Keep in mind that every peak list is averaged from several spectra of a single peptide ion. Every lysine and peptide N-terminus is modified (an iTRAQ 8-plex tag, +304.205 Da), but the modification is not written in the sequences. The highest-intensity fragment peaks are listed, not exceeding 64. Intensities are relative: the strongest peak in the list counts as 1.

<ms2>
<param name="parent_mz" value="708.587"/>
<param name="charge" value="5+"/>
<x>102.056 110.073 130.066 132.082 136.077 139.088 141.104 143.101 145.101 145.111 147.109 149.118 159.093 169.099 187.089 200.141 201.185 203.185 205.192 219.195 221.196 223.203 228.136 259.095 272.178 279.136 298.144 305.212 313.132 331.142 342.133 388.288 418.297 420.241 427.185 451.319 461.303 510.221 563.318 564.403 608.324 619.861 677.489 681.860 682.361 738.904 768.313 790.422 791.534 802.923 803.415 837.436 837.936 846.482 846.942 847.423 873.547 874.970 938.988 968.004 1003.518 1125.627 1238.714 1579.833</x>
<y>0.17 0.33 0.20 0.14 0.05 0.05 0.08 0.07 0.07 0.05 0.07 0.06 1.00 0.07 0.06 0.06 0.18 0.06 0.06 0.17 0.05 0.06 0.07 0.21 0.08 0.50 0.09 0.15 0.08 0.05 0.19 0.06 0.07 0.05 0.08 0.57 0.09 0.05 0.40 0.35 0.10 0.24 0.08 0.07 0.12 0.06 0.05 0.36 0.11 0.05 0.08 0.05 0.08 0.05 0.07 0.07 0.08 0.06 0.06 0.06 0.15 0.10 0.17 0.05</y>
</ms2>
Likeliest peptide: INILDHDIPEDPAEEWLGSWINLLK
Probability correct: 0.90
Alternatives: none in contention
Share of listed intensity explained: 63%; Cleavages seen: 11 of 24; Residues the ladder does not order: N2-D5, H6-D7, P9-D11, P12-E14, W16-I21
Fragment assignments: immonium E 102.056, immonium H 110.073, int(PA-CO) 141.104, immonium W 159.093, int(PA) 169.099, int(NI-CO) 200.141, int(NI) 228.136, int(EE) 259.095, int(PAE) 298.144, tag ion 305.212, int(GSW-H2O) 313.132, int(GSW) 331.142, int(PED) 342.133, b1 418.297, int(PAEE) 427.185, y1 451.319, int(PEDPA) 510.221, b7(2+) 563.318, y2 564.403, b8(2+) 619.861, y3 677.489, b11(2+) 790.422, y4 791.534, b5 873.547, b14(2+) 938.988, b15(2+) 1003.518, b7 1125.627, b8 1238.714, b11 1579.833

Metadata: Sampled organism(s): Escherichia coli. These are HCD spectra.